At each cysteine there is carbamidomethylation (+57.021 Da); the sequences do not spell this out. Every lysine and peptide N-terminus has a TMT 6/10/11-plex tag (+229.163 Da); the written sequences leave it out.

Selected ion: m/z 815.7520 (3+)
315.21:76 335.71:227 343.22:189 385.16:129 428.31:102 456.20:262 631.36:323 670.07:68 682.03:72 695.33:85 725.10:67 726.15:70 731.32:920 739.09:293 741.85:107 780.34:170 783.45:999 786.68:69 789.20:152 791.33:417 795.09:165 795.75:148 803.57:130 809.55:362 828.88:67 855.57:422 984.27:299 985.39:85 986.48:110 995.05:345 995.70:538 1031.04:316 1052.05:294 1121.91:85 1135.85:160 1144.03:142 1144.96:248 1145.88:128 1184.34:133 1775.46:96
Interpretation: LLPAASSDAESGTGSSDREPIR 90%
Chemical formula: C98[13C]4H170N29[15N]O39
Precursor mass error: -0.2 ppm
Share of listed intensity explained: 55%
Bonds covered: 9 of 21
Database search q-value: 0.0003
Protein's organism: Mus musculus
Measured neutral mass: 2444.234 Da
Identified fragments:
315.21 76 a1
335.71 227 y5^2
343.22 189 b1
385.16 129 y3
428.31 102 a2
456.20 262 b2
631.36 323 y12^2
670.07 68 y5
682.03 72 ?
695.33 85 b5
725.10 67 ?
726.15 70 ?
731.32 920 y14^2
739.09 293 ?
741.85 107 ?
780.34 170 y15-NH3^2 or y15-H2O^2
783.45 999 ?
786.68 69 ?
789.20 152 y15^2
791.33 417 ?
795.09 165 ?
795.75 148 ?
803.57 130 ?
809.55 362 precursor-H2O^3
828.88 67 ?
855.57 422 ?
984.27 299 b8
985.39 85 b8 13C
986.48 110 y20-H2O^2
995.05 345 ?
995.70 538 y20^2
1031.04 316 b19^2
1052.05 294 y21^2
1121.91 85 ?
1135.85 160 b21^2
1144.03 142 ?
1144.96 248 ?
1145.88 128 ?
1184.34 133 b10
1775.46 96 ?

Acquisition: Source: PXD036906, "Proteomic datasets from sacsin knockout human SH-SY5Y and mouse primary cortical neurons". Biological source: Mus musculus. The proteins underwent trypsin digestion. Fragmentation mode: CID. Fragment masses are of low resolution, good to about 0.5 m/z.